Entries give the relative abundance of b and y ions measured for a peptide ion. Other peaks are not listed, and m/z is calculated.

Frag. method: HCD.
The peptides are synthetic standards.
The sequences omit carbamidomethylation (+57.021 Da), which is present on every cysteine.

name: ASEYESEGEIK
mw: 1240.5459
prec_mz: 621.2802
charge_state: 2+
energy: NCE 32
x: [147.113,159.076,260.197,288.119,389.239,446.261,451.182,477.724,575.304,580.225,662.336,791.378,954.441,1083.484,1170.516]
intensity: [180,350,280,240,40,340,50,60,160,20,929,829,999,300,70]
label: ["y1","b2","y2","b3","y3","y4","b4","y8^2+","y5","b5","y6","y7","y8","y9","y10"]

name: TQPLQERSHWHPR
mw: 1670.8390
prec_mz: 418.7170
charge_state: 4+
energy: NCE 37
x: [137.082,175.119,199.108,205.119,230.114,272.172,298.159,409.231,449.234,488.255,524.271,552.776,568.309,595.310,616.805,673.347,732.369,819.401]
intensity: [10,609,20,30,220,709,20,340,60,140,30,140,40,270,679,999,110,150]
label: ["y3^3+","y1","y4^3+","y3^2+","b2","y2","y4^2+","y3","y10^3+","y7^2+","y12^3+","y8^2+","b5","y4","y9^2+","y10^2+","y5","y6"]

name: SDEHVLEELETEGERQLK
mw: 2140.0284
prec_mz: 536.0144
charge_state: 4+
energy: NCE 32
x: [147.113,203.066,260.197,365.714,401.551,405.685,430.235,469.168,480.759,544.357,545.280,568.236,601.822,666.344,681.320,685.339,730.421,730.865,787.407,810.363,836.941,859.463,939.405,941.427,960.511,1089.553]
intensity: [200,100,30,160,40,80,100,380,779,50,999,490,639,490,370,110,290,210,160,330,140,180,320,370,310,80]
label: ["y1","b2","y2","y6^2+","y10^3+","b7^2+","y7^2+","b4","y8^2+","y4","y9^2+","b5","y10^2+","y11^2+","b6","y17^3+","y6","y12^2+","y13^2+","b7","y14^2+","y7","b8","b16^2+","y8","y9"]

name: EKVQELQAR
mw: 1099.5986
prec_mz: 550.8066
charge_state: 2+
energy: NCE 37
x: [175.119,246.156,258.145,357.213,364.203,374.215,422.238,486.285,487.299,616.341,744.400,843.468]
intensity: [150,100,120,210,20,140,20,110,370,490,999,969]
label: ["y1","y2","b2","b3","b6^2+","y3","y7^2+","y8^2+","y4","y5","y6","y7"]

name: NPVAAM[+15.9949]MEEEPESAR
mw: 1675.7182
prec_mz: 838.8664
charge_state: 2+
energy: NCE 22
x: [175.119,212.103,311.171,382.208,453.246,559.283,600.281,688.326,733.319,781.845,817.369,860.364,946.411,989.407,1077.452,1118.449,1224.487,1295.524,1366.561]
intensity: [77,307,461,461,230,922,307,307,230,845,307,77,384,230,461,538,538,922,999]
label: ["y1","b2","b3","b4","b5","y5","b6","y6","y13^2+","y14^2+","y7","b8","y8","b9","y9","b10","y10","y11","y12"]

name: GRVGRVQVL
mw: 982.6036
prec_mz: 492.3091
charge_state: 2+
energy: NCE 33
x: [132.102,214.130,231.170,263.664,313.198,377.228,426.762,463.798,526.321,625.389,671.420,753.448,770.488]
intensity: [370,296,333,222,481,444,296,111,74,185,407,37,999]
label: ["y1","b2","y2","b5^2+","b3","b7^2+","b8^2+","y8^2+","b5","b6","y6","b7","y7"]

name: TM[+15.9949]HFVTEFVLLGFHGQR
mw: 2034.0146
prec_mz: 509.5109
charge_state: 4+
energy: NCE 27
x: [175.119,322.667,351.178,360.199,367.171,386.149,391.889,407.720,431.692,464.262,497.258,505.226,513.796,533.218,554.760,587.330,632.286,644.326,651.851,701.348,733.334,814.432,862.376,927.516,1009.445,1108.513]
intensity: [30,40,300,110,70,40,40,609,90,999,160,140,539,190,30,470,190,70,150,400,40,230,190,120,120,40]
label: ["y1","y5^2+","y6^2+","y3","b6^2+","b3","y10^3+","y7^2+","b7^2+","y8^2+","y4","b8^2+","y9^2+","b4","b9^2+","y10^2+","b5","y5","y11^2+","y6","b6","y7","b7","y8","b8","b9"]

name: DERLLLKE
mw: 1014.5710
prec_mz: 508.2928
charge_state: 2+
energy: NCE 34
x: [148.060,257.635,276.155,314.177,386.258,389.239,434.766,450.779,502.324,514.262,627.346,740.430,868.525]
intensity: [490,30,559,30,30,60,30,240,20,220,370,999,200]
label: ["y1","b4^2+","y2","b5^2+","y6^2+","y3","b7^2+","y7^2+","y4","b4","b5","b6","b7"]